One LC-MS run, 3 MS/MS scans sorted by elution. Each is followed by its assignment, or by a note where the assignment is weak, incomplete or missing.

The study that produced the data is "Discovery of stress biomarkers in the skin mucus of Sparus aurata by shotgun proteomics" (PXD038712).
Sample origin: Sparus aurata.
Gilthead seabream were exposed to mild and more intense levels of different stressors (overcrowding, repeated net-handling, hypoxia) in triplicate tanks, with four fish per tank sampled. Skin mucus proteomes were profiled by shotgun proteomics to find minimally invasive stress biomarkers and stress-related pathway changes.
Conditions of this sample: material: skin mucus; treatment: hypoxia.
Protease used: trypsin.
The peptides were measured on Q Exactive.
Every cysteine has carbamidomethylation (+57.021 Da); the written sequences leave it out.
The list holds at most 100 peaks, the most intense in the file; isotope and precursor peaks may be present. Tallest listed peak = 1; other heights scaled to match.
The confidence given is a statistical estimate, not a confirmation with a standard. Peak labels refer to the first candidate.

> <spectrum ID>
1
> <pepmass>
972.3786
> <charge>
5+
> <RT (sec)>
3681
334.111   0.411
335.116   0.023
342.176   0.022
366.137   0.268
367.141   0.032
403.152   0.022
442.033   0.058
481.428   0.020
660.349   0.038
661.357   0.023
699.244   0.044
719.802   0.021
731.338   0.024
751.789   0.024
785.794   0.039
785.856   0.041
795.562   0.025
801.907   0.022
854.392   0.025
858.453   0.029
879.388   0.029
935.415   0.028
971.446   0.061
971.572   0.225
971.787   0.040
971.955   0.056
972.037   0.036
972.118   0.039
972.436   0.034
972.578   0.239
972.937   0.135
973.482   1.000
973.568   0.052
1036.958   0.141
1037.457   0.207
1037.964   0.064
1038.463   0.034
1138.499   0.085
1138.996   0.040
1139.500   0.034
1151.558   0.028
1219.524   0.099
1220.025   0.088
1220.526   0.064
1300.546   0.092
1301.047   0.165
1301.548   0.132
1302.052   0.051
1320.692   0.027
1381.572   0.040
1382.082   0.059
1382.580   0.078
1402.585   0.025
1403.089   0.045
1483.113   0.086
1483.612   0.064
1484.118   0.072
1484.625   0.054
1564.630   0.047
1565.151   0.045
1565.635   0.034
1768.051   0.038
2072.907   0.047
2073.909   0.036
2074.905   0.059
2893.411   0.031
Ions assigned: nothing assigned
Matches: no reliable match

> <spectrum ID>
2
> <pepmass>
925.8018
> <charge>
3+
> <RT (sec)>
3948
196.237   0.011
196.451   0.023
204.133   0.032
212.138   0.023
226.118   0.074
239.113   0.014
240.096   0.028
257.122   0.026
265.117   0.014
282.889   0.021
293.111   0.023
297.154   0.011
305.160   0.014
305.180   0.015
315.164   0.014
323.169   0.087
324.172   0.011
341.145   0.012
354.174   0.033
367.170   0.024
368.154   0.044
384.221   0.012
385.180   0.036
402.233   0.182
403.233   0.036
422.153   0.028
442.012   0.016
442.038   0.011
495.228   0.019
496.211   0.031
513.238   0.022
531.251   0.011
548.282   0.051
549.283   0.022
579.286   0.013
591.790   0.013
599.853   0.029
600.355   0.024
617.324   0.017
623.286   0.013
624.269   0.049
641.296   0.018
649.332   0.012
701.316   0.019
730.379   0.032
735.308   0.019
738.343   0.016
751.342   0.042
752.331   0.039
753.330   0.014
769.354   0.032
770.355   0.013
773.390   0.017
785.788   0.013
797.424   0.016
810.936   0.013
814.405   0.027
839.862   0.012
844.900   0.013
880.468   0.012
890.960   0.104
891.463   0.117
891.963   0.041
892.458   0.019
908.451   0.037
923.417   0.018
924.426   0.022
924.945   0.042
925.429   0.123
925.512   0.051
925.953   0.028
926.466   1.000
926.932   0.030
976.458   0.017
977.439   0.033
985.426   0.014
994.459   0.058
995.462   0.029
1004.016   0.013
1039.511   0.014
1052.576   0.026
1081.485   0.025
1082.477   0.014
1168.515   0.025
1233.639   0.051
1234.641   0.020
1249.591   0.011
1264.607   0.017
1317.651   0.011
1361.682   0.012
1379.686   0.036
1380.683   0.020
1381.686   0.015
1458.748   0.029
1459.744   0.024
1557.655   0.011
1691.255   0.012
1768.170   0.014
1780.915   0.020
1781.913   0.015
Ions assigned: nothing assigned
Matches: no confident match

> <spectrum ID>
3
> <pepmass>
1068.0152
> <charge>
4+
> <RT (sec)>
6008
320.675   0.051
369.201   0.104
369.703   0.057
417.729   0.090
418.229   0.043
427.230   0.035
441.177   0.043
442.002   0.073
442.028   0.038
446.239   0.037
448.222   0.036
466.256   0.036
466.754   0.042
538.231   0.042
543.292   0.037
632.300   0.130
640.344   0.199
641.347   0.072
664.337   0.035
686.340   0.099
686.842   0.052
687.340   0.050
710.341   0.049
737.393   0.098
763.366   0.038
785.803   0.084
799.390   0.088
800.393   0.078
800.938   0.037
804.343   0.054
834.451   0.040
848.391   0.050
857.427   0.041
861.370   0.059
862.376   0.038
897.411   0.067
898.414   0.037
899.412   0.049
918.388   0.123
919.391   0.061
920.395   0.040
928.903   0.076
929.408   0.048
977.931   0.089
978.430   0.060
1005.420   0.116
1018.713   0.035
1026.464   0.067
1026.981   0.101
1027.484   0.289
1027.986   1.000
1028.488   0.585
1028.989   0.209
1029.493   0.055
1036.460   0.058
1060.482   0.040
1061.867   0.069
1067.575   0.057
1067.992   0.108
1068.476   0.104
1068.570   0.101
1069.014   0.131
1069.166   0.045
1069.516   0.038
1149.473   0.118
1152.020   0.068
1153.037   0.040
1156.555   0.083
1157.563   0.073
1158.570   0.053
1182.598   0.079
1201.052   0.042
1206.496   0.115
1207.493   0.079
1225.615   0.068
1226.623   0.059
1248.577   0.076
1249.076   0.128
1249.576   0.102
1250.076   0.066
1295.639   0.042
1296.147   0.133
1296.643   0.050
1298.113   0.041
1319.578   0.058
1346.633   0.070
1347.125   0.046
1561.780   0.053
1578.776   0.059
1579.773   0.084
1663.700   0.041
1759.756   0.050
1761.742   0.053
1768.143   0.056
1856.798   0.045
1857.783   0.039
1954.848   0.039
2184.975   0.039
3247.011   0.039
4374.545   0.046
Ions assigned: nothing assigned
Matches: no peptide assigned